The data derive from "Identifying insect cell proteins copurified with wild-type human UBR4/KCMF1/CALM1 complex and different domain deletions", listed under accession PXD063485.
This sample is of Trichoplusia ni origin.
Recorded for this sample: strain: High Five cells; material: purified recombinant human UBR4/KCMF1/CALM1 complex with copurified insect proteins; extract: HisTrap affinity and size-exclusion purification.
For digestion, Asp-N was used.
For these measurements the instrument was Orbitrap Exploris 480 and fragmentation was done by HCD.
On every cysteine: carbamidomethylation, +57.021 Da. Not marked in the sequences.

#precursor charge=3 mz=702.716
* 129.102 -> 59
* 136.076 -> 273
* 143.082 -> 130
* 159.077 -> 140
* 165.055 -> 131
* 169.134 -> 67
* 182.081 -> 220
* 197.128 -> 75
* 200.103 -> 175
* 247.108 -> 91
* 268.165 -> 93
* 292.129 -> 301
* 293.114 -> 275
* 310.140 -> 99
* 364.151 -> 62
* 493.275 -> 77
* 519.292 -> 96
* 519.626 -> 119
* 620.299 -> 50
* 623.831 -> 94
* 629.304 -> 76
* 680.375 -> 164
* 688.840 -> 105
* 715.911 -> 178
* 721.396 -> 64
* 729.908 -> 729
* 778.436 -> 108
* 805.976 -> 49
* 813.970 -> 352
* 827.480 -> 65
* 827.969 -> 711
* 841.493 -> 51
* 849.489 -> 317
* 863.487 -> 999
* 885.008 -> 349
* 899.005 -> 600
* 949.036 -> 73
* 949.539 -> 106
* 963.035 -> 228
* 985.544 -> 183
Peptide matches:
  DLARKFTREEIVPVAAQY 90%
Theoretical neutral mass: 2105.1269 Da; Matched intensity: 67%; Cleavages seen: 8 of 17; Order taken from the database: D1-E10
Labelled peaks:
| m/z | ion |
|---|---|
| 182.081 | y1 +Y |
| 310.140 | y2 +Q |
| 623.831 | b10²⁺ |
| 680.375 | b11²⁺ +I |
| 729.908 | b12²⁺ +V |
| 778.436 | b13²⁺ +P |
| 827.969 | b14²⁺ +V |
| 863.487 | b15²⁺ +A |
| 899.005 | b16²⁺ +A |
| 963.035 | b17²⁺ +Q |
| 292.129 | y2-H2O |
| 293.114 | y2-NH3 |
| 364.151 | y3-NH3 |
| 721.396 | b12-NH3²⁺ |
| 143.082 | internal AA |
| 169.134 | internal VP-CO |
| 197.128 | internal VP |
| 200.103 | internal AQ |
| 268.165 | internal PVA |
| 136.076 | imm Y |